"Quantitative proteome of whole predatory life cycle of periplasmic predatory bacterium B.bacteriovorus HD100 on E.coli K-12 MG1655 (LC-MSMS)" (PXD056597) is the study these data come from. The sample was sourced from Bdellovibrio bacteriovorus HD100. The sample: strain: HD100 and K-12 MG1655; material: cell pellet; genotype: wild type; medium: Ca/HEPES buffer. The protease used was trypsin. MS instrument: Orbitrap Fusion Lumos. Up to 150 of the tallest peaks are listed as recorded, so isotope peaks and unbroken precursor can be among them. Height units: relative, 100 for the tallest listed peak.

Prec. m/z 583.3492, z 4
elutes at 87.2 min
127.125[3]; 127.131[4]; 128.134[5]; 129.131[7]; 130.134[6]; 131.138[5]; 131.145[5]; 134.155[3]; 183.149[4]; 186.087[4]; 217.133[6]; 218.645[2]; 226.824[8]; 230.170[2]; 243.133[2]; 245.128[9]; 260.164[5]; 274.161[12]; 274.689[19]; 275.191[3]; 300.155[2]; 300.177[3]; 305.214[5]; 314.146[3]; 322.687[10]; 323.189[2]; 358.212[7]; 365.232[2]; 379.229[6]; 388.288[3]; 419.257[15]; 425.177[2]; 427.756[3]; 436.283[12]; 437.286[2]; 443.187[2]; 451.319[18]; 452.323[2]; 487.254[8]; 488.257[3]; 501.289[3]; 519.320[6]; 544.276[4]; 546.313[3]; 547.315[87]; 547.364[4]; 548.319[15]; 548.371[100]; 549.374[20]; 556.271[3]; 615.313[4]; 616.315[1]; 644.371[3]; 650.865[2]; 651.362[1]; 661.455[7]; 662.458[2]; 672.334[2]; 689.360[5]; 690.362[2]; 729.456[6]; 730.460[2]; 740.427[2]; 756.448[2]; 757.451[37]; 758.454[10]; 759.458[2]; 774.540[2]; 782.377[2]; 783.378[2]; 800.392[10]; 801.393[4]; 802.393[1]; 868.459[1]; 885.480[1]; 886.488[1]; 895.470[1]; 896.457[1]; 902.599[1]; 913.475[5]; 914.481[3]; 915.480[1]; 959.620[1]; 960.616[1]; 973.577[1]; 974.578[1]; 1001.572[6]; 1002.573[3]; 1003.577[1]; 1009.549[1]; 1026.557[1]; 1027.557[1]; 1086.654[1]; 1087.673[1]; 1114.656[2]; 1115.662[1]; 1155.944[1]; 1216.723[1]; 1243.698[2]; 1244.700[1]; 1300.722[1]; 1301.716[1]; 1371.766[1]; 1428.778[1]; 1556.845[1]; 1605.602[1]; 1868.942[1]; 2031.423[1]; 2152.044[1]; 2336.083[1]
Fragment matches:
ion	m/z
y1	451.319
y2	548.371
y2++	274.689
y3	661.455
y4	774.540
y5	902.599
y6	959.620
y8	1087.673
y9	1216.723
b1	419.257
b2	547.315
b3	644.371
b4	757.451
b6	1001.572
b7	1114.656
b8	1243.698
b9	1300.722
b10	1371.766
b11	1428.778
b12	1556.845
b4-NH3	740.427
a2	519.320
a4	729.456
a6	973.577
a7	1086.654
internal GQ	186.087
internal PF-CO	217.133
internal LE	243.133
internal PF	245.128
internal LEG	300.155
internal GAGQ	314.146
internal LPF	358.212
internal PFLE	487.254
internal PFLEG	544.276
internal PFLEGA	615.313
whole tag	305.214
reporter ion	127.125
reporter ion	127.131
reporter ion	128.134
reporter ion	129.131
reporter ion	130.134
reporter ion	131.138
reporter ion	131.145
reporter ion	134.155
y2++ iso1	275.191
y1 iso1	452.323
internal PFLE iso1	488.257
b2 iso1	548.319
y2 iso1	549.374
internal PFLEGA iso1	616.315
y3 iso1	662.458
a4 iso1	730.460
b4 iso1	758.454
b4 iso2	759.458
y6 iso1	960.616
a6 iso1	974.578
b6 iso1	1002.573
b6 iso2	1003.577
b7 iso1	1115.662
b8 iso1	1244.700
b9 iso1	1301.716
First choice: [TMTpro]-NQPLPFLEGAGQIIPK[TMTpro] (prob. 99%)
PTMs: a TMTpro tag on the N-terminus and a TMTpro tag on K16
Precursor mass error: +0.9 ppm
Explained intensity: 77%
Source protein: Peptidyl-prolyl cis-trans isomerase (B9G79_16630, A0A1Z3NCB3)
Location: 25-40
Taxon: Bdellovibrio bacteriovorus
Precursor neutral mass: 2329.368 Da